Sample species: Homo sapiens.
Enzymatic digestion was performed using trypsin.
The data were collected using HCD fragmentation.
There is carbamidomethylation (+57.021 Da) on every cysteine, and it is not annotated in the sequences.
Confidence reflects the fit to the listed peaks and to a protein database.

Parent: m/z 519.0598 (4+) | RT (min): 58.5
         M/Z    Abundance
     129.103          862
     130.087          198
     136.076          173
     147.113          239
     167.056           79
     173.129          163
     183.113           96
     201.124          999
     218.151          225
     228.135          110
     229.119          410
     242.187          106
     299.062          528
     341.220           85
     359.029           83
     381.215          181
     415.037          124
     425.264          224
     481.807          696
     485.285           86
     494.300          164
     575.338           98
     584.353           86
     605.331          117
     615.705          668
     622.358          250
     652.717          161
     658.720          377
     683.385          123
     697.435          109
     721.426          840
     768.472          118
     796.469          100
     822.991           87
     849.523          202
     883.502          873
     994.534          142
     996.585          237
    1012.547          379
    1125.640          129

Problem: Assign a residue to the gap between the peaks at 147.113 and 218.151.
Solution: They sit 71.038 apart, and that matches alanine (A) (residue mass 71.037).

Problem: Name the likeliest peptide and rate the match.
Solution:
#1 VESIQRVLADLKVQLYAK - 0.98

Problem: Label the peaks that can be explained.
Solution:
147.11  y1 +K
218.15  y2 +A
381.22  y3 +Y
494.30  y4 +L
622.36  y5 +Q
721.43  y6 +V
849.52  y7 +K
425.26  y7(2+)
481.81  y8(2+) +L
822.99  y14(2+)
615.71  y16(3+) +SI
658.72  y17(3+) +E
229.12  b2 +VE
996.59  b9
129.10  y1-H2O
130.09  y1-NH3
605.33  y5-NH3
201.12  a2
228.14  VQ internal
242.19  LK internal
341.22  VQL internal
485.29  SIQR internal
136.08  imm(Y)